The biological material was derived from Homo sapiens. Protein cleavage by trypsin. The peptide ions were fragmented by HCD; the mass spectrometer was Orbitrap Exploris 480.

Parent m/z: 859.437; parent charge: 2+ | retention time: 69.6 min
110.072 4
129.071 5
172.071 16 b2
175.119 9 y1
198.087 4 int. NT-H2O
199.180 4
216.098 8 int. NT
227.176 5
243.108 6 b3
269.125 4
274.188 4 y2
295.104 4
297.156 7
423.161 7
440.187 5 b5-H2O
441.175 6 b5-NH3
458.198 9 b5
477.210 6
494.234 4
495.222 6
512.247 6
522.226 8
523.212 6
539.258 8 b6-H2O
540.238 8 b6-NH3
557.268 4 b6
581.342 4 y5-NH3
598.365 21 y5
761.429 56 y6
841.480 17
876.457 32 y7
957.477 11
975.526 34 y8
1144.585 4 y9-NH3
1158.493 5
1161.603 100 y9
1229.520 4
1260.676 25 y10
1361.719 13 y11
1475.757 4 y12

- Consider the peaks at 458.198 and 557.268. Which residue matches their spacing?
  The gap is 99.070, which matches valine (V), residue mass 99.068.

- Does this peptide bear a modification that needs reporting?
  No reportable modification.

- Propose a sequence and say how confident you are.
    GNANTVWVDYPNIVR, 0.99